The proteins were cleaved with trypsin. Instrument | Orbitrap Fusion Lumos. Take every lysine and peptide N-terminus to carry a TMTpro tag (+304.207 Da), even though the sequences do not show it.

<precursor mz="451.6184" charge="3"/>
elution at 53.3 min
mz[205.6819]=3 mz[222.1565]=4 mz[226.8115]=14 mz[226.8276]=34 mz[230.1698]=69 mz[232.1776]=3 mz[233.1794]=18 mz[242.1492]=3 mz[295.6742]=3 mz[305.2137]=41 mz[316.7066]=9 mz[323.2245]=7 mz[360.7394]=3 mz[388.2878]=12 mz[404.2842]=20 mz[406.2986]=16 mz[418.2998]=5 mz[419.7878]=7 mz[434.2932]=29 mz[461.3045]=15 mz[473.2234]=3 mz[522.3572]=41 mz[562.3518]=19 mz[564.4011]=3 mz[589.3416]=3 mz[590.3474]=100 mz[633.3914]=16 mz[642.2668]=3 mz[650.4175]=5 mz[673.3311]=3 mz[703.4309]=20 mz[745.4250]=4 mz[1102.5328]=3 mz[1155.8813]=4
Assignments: 522.36 y2 +AK; 650.42 y3 +Q; 404.28 b1 +V; 461.30 b2 +G; 590.35 b3 +E; 703.43 b4 +L; 434.29 y1-NH3; 633.39 y3-NH3; 562.35 a3; 242.15 internal-LQ; 305.21 cleaved tag
Proposed peptides:
  VGELQAK, 98%
PTMs: only the fixed ones; Formula: C48[13C]14H107N11[15N]4O17; Calculated monoisotopic mass: 1351.8320 Da; Mass error: +1.0 ppm; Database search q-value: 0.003; Observed mass: 1351.833 Da; Order not fixed by the main ion series: A6-K7